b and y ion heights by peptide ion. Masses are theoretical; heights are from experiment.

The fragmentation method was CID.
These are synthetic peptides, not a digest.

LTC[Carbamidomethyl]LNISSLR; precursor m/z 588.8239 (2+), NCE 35
175.119 2 y1
215.139 10 b2
288.179 5 y5²⁺
288.203 5 y2
345.201 1 y6²⁺
375.170 41 b3
375.235 41 y3
401.743 1 y7²⁺
462.267 78 y4
481.758 100 y8²⁺
488.254 12 b4
532.282 27 y9²⁺
575.351 25 y5
602.297 7 b5
689.394 66 y6
715.381 18 b6
802.413 45 b7
802.478 45 y7
889.445 2 b8
962.509 52 y8
1002.529 3 b9
1063.556 3 y9

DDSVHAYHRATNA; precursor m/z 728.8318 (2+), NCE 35
231.061 2 b2
305.146 1 y3
313.132 1 b6²⁺
318.093 4 b3
335.175 1 y6²⁺
376.183 1 y4
417.162 2 b4
452.225 2 y8²⁺
463.194 1 b8²⁺
520.755 75 y9²⁺
532.284 28 y5
541.244 4 b9²⁺
554.221 26 b5
570.289 21 y10²⁺
576.763 15 b10²⁺
613.805 100 y11²⁺
625.258 34 b6
627.286 23 b11²⁺
669.343 43 y6
671.318 83 y12²⁺
684.308 73 b12²⁺
788.321 18 b7
832.406 69 y7
903.443 68 y8
925.380 14 b8
1040.502 34 y9
1081.481 6 b9
1139.570 1 y10
1152.518 1 b10
1226.603 1 y11
1253.566 1 b11

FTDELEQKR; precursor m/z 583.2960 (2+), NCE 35
175.119 9 y1
249.123 15 b2
303.214 12 y2
337.203 7 y5²⁺
364.150 16 b3
401.725 34 y6²⁺
431.272 54 y3
459.238 100 y7²⁺
493.193 21 b4
496.240 2 b8²⁺
509.762 91 y8²⁺
560.315 88 y4
606.277 7 b5
673.399 67 y5
735.320 10 b6
802.442 51 y6
863.378 7 b7
917.469 89 y7
991.473 6 b8
1018.516 10 y8

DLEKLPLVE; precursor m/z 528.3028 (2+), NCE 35
148.060 1 y1
229.118 23 b2
247.129 24 y2
300.174 1 b5²⁺
348.700 1 b6²⁺
349.726 1 y6²⁺
358.161 12 b3
360.213 1 y3
405.242 4 b7²⁺
414.247 2 y7²⁺
454.776 39 b8²⁺
457.266 63 y4
470.789 2 y8²⁺
486.256 15 b4
570.350 16 y5
599.340 52 b5
696.393 3 b6
698.445 22 y6
809.477 62 b7
827.487 61 y7
908.545 100 b8
940.571 1 y8

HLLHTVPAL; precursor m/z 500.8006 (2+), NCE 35
203.139 2 y2
251.150 3 b2
300.192 85 y3
351.208 4 b6²⁺
364.234 1 b3
399.735 8 b7²⁺
432.271 1 y8²⁺
435.253 32 b8²⁺
501.293 1 b4
602.341 2 b5
637.367 1 y6
701.409 100 b6
750.451 3 y7
798.462 1 b7
863.535 1 y8
869.499 1 b8

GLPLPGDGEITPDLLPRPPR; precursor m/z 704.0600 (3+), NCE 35
263.166 1 y4²⁺
268.166 3 b3
272.172 1 y2
311.693 1 y5²⁺
368.235 1 y6²⁺
369.224 1 y3
381.250 4 b4
424.777 4 y7²⁺
478.302 1 b5
482.290 1 y8²⁺
525.326 1 y4
530.817 1 y9²⁺
535.324 1 b6
581.341 2 y10²⁺
622.378 1 y5
637.883 2 y11²⁺
650.351 1 b7
707.372 1 b8
730.915 7 y13²⁺
735.462 1 y6
788.428 2 y14²⁺
816.939 4 y15²⁺
836.415 1 b9
848.547 1 y7
865.465 100 y16²⁺
871.478 1 b17²⁺
922.007 6 y17²⁺
949.499 1 b10
963.573 1 y8
968.531 1 b19²⁺
970.534 23 y18²⁺
1027.076 1 y19²⁺
1050.547 1 b11
1060.626 1 y9
1147.599 1 b12
1161.674 1 y10
1262.626 1 b13
1274.758 1 y11
1460.822 1 y13
1488.794 1 b15

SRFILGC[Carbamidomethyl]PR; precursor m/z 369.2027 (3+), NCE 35
136.589 1 y2²⁺
175.119 6 y1
196.108 1 b3²⁺
216.605 4 y3²⁺
244.140 1 b2
245.116 22 y4²⁺
252.650 5 b4²⁺
272.172 23 y2
301.658 32 y5²⁺
309.192 77 b5²⁺
337.703 19 b6²⁺
358.200 2 y6²⁺
391.209 3 b3
417.718 28 b7²⁺
432.202 14 y3
466.245 1 b8²⁺
489.224 100 y4
504.293 49 b4
602.308 11 y5
617.377 13 b5
674.398 2 b6
834.429 1 b7

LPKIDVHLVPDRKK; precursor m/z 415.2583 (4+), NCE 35
138.108 1 y2²⁺
144.441 1 y3³⁺
147.113 1 y1
170.123 1 b3²⁺
211.144 2 b2
215.134 1 y5³⁺
216.158 10 y3²⁺
268.497 1 b7³⁺
273.672 1 y4²⁺
275.208 1 y2
284.179 1 b5²⁺
285.852 1 y7³⁺
306.192 1 b8³⁺
322.198 3 y5²⁺
331.538 6 y8³⁺
333.713 1 b6²⁺
339.215 1 b9³⁺
339.239 1 b3
364.561 100 y9³⁺
371.566 1 b10³⁺
371.732 1 y6²⁺
402.242 4 b7²⁺
409.908 1 b11³⁺
428.274 5 y7²⁺
431.309 1 y3
440.598 2 y11³⁺
452.323 2 b4
458.784 3 b8²⁺
461.942 1 b12³⁺
483.296 14 y12³⁺
496.804 1 y8²⁺
504.640 8 b13³⁺
508.319 7 b9²⁺
515.647 40 y13³⁺
546.336 3 y4
546.338 3 y9²⁺
567.350 34 b5
603.851 1 y10²⁺
614.358 13 b11²⁺
643.389 6 y5
660.393 4 y11²⁺
666.419 1 b6
692.409 1 b12²⁺
724.441 1 y12²⁺
742.457 1 y6
803.477 1 b7
855.541 1 y7
916.561 1 b8
992.600 1 y8
1015.630 1 b9

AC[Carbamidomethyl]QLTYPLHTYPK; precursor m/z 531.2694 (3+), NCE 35
204.118 2 y3²⁺
232.075 12 b2
244.166 1 y2
323.171 1 y5²⁺
360.134 5 b3
379.713 1 y6²⁺
407.229 1 y3
428.240 14 y7²⁺
473.218 5 b4
509.771 15 y8²⁺
542.766 1 b9²⁺
560.295 24 y9²⁺
574.265 2 b5
593.290 1 b10²⁺
616.837 39 y10²⁺
645.336 2 y5
674.821 1 b11²⁺
680.867 100 y11²⁺
723.348 1 b12²⁺
737.329 1 b6
758.420 1 y6
760.882 2 y12²⁺
834.381 1 b7
855.472 7 y7
947.466 1 b8
1018.536 1 y8
1119.583 2 y9
1232.667 1 y10
1348.635 1 b11

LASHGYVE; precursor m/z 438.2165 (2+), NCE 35
148.060 35 y1
185.128 4 b2
205.113 2 b4²⁺
247.129 15 y2
272.160 1 b3
302.640 1 y5²⁺
315.156 1 b6²⁺
364.690 8 b7²⁺
381.674 3 y7²⁺
409.219 2 b4
410.192 1 y3
466.241 1 b5
467.214 1 y4
604.273 1 y5
629.304 24 b6
691.305 12 y6
728.373 100 b7
762.342 2 y7

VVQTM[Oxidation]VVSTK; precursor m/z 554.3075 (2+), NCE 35
199.144 16 b2
248.160 6 y2
267.168 1 y5²⁺
327.203 14 b3
335.193 78 y3
340.686 1 y6²⁺
391.210 1 y7²⁺
428.250 5 b4
434.261 21 y4
455.239 100 y8²⁺
504.773 16 y9²⁺
533.329 14 y5
575.286 9 b5
674.354 15 b6
680.365 11 y6
773.423 54 b7
781.412 46 y7
860.455 4 b8
909.471 63 y8
961.502 3 b9
1008.539 1 y9

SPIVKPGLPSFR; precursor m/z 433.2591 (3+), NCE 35
175.119 1 y1
185.092 21 b2
253.640 72 y4²⁺
263.173 1 b5²⁺
298.176 12 b3
310.182 1 y5²⁺
311.700 1 b6²⁺
322.187 4 y2
340.211 1 b7²⁺
396.753 39 b8²⁺
397.245 27 b4
409.219 14 y3
451.266 14 y8²⁺
488.795 1 b10²⁺
500.801 70 y9²⁺
506.272 66 y4
525.340 4 b5
557.343 100 y10²⁺
562.329 1 b11²⁺
605.869 13 y11²⁺
619.356 1 y5
622.392 1 b6
676.378 1 y6
679.414 1 b7
773.430 25 y7
792.498 20 b8
901.525 1 y8
976.583 1 b10
1113.678 1 y10

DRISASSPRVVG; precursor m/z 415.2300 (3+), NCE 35
175.108 4 y2
193.113 1 b3²⁺
236.629 1 b4²⁺
264.169 32 y5²⁺
272.135 18 b2
272.148 18 b5²⁺
274.176 1 y3
307.685 18 y6²⁺
315.664 9 b6²⁺
351.201 19 y7²⁺
386.719 11 y8²⁺
430.235 3 y9²⁺
430.277 3 y4
472.251 5 b4
485.757 5 b9²⁺
486.777 4 y10²⁺
527.330 100 y5
535.291 33 b10²⁺
543.289 13 b5
584.825 60 b11²⁺
614.362 11 y6
630.321 9 b6
701.394 2 y7
717.353 11 b7
772.431 1 y8
814.405 1 b8
859.463 1 y9
970.506 1 b9

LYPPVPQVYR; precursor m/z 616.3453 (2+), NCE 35
175.119 1 y1
277.155 1 b2
331.685 1 y5²⁺
338.182 1 y2
374.207 1 b3
381.219 1 y6²⁺
429.745 1 y7²⁺
471.260 1 b4
478.272 100 y8²⁺
559.803 1 y9²⁺
565.309 1 y4
570.329 1 b5
662.362 1 y5
667.381 1 b6
761.430 1 y6
795.440 1 b7
858.483 2 y7
894.508 1 b8
955.536 4 y8
1057.572 1 b9